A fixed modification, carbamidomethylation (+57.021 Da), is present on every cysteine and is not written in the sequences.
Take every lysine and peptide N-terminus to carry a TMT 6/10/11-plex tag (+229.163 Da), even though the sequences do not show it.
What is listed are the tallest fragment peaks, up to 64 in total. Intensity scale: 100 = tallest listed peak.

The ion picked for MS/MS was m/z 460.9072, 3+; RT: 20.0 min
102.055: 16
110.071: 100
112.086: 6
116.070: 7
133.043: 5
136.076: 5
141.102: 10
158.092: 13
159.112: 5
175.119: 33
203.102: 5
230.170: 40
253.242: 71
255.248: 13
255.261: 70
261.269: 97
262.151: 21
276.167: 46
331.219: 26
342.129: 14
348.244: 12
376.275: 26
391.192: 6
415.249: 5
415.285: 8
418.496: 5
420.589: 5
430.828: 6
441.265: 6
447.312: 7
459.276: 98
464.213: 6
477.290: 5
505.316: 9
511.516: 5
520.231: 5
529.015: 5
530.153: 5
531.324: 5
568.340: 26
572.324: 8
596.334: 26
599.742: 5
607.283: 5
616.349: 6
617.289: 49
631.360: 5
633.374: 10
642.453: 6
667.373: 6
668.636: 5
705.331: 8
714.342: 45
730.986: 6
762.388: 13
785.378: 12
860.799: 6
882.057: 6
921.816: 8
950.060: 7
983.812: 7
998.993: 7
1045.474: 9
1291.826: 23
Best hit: TQHAPPEDTR
Assignment confidence: 0.99
Mods: only the fixed ones
Calculated mass: 1379.6996 Da
Precursor mass error: +0.1 ppm
Cleavages seen: 9 of 9
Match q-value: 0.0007
Source protein: Protein fantom (MGAL_10B072550, A0A8B6C3X4)
Position in protein: 151-160
Precursor neutral mass: 1379.700 Da
Stretches of unproven order: none
Fragment ions:
m/z 102.055: imm E
m/z 110.071: imm H
m/z 112.086: imm R-NH3
m/z 158.092: y1-NH3
m/z 175.119: y1
m/z 230.170: intact tag
m/z 276.167: y2
m/z 331.219: b1
m/z 342.129: int. PED
m/z 391.192: y3
m/z 441.265: b2-H2O
m/z 459.276: b2
m/z 520.231: y4
m/z 568.340: a3
m/z 596.334: b3
m/z 617.289: y5
m/z 667.373: b4
m/z 714.342: y6
m/z 785.378: y7

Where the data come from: The sample was obtained from Mytilus galloprovincialis. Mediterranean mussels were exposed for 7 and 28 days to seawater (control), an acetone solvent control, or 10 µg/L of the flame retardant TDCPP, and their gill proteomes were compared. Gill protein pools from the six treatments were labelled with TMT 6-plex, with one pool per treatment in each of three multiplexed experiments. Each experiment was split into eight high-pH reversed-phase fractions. Sample details: run type: fraction series; material: gills; mixed conditions: control, solvent control (acetone) and TDCPP 10 µg/L at 7 and 28 days; extract: high pH reversed-phase peptide fraction; fraction: fraction 1. Proteins were cut into peptides with trypsin. The mass spectrometer used for acquisition was LTQ Orbitrap Elite.